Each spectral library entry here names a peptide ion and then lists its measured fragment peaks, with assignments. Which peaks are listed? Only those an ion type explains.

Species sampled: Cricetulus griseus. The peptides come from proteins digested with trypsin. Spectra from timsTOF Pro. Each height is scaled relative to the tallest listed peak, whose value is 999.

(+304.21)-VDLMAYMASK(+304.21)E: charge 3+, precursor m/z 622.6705
(104.054,67) [imm(M)]
(136.077,999) [imm(Y)]
(305.216,40) [cleaved tag]
(404.284,57) [b(1)]
(519.309,355) [b(2)]
(580.360,92) [y(2)]
(604.400,62) [a(3)]
(632.392,583) [b(3)]
(667.391,149) [y(3)]
(735.436,59) [a(4)]
(738.428,188) [y(4)]
(763.432,501) [b(4)]
(806.476,38) [a(5)]
(834.469,549) [b(5)]
(869.471,50) [y(5)]
(997.534,94) [b(6)]
(1199.603,17) [b(8)]
Probability: 99%

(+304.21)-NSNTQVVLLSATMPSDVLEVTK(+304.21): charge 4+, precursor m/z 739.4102
(419.258,147) [b(1)]
(451.320,290) [y(1)]
(506.290,90) [b(2)]
(552.365,936) [y(2)]
(592.337,80) [a(3)]
(620.341,294) [b(3)]
(651.429,403) [y(3)]
(693.389,165) [a(4)]
(703.357,129) [b(4)-H2O]
(721.379,542) [b(4)]
(780.476,542) [y(4)]
(821.445,90) [a(5)]
(831.420,447) [b(5)-H2O]
(849.437,843) [b(5)]
(893.558,173) [y(5)]
(948.507,901) [b(6)]
(1047.577,999) [b(7)]
(1160.655,419) [b(8)]
Probability: 99%

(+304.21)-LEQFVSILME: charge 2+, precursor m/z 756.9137
(120.082,943) [imm(F)]
(173.130,207) [int SI-CO]
(201.121,28) [int SI]
(217.135,89) [int LM-CO]
(245.130,26) [int LM]
(258.108,17) [int EQ]
(279.100,63) [y(2)]
(305.215,12) [cleaved tag]
(390.301,13) [a(1)]
(392.188,11) [y(3)]
(418.300,137) [b(1)]
(547.340,206) [b(2)]
(647.401,59) [a(3)]
(657.382,10) [b(3)-H2O]
(675.398,999) [b(3)]
(794.471,116) [a(4)]
(805.439,88) [b(4)-NH3]
(822.466,980) [b(4)]
(921.535,350) [b(5)]
(990.556,807) [b(6)-H2O]
(1008.569,607) [b(6)]
(1103.640,107) [b(7)-H2O]
(1121.660,88) [b(7)]
Probability: 99%